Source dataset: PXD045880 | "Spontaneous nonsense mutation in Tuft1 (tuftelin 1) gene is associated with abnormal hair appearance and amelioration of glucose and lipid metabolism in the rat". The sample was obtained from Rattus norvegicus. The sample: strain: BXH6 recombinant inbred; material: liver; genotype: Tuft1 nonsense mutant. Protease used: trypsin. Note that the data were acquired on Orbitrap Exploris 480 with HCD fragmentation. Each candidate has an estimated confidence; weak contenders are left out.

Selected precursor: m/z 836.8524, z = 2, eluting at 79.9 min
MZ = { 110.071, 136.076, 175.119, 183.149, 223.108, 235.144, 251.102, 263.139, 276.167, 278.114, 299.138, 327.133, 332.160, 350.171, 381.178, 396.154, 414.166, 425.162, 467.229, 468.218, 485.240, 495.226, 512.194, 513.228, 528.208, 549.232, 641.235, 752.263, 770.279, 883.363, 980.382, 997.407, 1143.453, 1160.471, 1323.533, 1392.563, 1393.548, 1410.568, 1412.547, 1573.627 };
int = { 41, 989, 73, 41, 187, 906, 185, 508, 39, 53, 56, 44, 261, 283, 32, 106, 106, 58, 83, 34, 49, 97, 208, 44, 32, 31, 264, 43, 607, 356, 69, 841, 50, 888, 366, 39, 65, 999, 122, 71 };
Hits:
* VYSYYNLEESC[Methylthio]TR, probability 0.99
Chemical formula: C72H105N17O25S2; Error: -0.4 ppm; Explained intensity: 96%; Observed mass: 1671.690 Da
Fragment matches:
136.076	imm. Y
175.119	y(1)
223.108	int. YS-CO
235.144	a(2)
251.102	int. YS
263.139	b(2)
276.167	y(2)
278.114	int. YN
299.138	int. YY-CO
327.133	int. YY
332.160	b(3)-H2O
350.171	b(3)
396.154	int. YSY-H2O
414.166	int. YSY
425.162	y(3)
485.240	a(4)
495.226	b(4)-H2O
512.194	y(4)
513.228	b(4)
528.208	int. SYYN
641.235	y(5)
752.263	y(6)-H2O
770.279	y(6)
883.363	y(7)
980.382	y(8)-NH3
997.407	y(8)
1143.453	y(9)-NH3
1160.471	y(9)
1323.533	y(10)
1392.563	y(11)-H2O
1393.548	y(11)-NH3
1410.568	y(11)
1573.627	y(12)